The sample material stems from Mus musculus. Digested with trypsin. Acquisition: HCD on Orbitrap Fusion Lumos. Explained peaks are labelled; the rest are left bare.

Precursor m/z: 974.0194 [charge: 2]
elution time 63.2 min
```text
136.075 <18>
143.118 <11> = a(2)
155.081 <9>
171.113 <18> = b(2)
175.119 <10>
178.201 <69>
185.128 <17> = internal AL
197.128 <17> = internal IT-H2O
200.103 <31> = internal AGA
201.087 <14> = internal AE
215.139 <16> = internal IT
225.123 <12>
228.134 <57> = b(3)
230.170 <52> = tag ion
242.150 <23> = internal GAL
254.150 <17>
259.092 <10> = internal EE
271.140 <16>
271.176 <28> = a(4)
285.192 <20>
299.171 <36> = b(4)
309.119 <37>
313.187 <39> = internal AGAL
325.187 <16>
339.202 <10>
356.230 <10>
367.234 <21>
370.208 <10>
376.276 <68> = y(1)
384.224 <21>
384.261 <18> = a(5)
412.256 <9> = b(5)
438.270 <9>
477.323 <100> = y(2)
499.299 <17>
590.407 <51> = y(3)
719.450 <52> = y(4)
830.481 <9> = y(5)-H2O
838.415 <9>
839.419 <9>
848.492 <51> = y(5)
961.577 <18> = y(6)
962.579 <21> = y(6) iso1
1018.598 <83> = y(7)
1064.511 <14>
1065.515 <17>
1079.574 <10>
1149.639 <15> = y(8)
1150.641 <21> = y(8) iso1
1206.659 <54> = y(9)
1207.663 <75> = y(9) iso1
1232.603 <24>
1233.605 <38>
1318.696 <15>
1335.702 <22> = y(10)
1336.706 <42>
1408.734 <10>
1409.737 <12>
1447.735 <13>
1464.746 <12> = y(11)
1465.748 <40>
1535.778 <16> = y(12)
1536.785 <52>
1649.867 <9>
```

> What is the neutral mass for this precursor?
1946.024 Da. Working: subtract the proton mass 1.00728 from the m/z, then multiply by 2.

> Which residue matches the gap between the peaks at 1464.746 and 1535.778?
Difference 71.032, in line with alanine (A) (residue mass 71.037).

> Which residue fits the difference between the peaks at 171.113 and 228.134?
Between the peaks lies a gap of 57.021, matching glycine (G), for which the residue mass is 57.021.

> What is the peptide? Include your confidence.
VAGALAEEGMGLEEITK(tmt), almost certain

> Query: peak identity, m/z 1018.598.
Ion: y(7). m/z: 1018.598. Corresponds to the last 7 residues (GLEEITK), charge 1+.

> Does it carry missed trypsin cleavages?
No missed cleavages.